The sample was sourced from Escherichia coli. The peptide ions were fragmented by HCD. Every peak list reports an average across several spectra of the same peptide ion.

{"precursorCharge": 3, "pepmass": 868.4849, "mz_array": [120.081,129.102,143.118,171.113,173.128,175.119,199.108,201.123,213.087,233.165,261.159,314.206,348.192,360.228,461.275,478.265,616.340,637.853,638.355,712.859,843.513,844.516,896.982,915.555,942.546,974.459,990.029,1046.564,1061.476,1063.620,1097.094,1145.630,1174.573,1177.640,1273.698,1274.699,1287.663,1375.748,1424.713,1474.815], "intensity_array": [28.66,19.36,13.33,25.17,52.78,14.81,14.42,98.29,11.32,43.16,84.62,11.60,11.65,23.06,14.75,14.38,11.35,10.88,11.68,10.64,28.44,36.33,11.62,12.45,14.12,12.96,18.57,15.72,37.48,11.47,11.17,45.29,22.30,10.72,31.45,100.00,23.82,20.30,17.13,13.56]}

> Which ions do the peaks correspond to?
PT-CO internal 171.11, a2 173.13, y1 175.12, PT internal 199.11, b2 201.12, b3 314.21, y5 616.34, y12^2+ 712.86, y16^2+ 896.98, y8 974.46, y18^2+ 990.03, y19^2+ 1046.56, y9 1061.48, y20^2+ 1097.09, y21^2+ 1145.63, y10 1174.57, y11 1287.66, y12 1424.71

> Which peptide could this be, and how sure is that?
SLLPTLSVIAALHLLSENDAEQLR
Estimated probability: 0.99

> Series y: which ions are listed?
y1, y5, y8, y9, y10, y11, y12, y16, y18, y19, y20 and y21.